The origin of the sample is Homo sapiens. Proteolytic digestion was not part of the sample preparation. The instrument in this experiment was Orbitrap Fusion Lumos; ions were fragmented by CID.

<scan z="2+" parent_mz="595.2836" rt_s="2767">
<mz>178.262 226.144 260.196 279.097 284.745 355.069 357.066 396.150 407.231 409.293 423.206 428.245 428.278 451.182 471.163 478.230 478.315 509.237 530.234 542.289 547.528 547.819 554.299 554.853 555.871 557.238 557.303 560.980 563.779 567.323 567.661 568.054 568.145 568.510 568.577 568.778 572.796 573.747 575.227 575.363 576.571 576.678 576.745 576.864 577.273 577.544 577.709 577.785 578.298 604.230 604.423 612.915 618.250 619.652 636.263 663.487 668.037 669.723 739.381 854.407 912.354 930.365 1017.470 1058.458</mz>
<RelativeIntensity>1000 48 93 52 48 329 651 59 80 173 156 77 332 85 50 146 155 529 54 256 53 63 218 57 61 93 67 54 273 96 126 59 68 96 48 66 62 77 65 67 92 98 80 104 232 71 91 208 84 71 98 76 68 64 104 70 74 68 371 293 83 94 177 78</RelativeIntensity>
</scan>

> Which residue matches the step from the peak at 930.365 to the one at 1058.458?
The observed gap, 128.093, agrees with the residue mass of lysine (K), 128.095.

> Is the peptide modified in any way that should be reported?
Yes. Mods: oxidation on M8.

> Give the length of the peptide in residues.
Residue count: 10.

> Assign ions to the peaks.
260.196 y2+ | 407.231 y3+ | 554.299 y4+ | 739.381 y6+ | 854.407 y7+ | 1017.470 y8+ | 509.237 y8++ | 451.182 b4+ | 636.263 b6+ | 930.365 b8+ | 1058.458 b9+ | 618.250 b6-H2O+ | 912.354 b8-H2O+ | 423.206 int(FM[Oxidation]K)

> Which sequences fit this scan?
ATYDGQFM[Oxidation]KL
Confidence: 0.99

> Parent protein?
Pappalysin-1 (PAPPA, Q13219), residues 201 to 210.

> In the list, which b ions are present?
b4, b6, b8 and b9.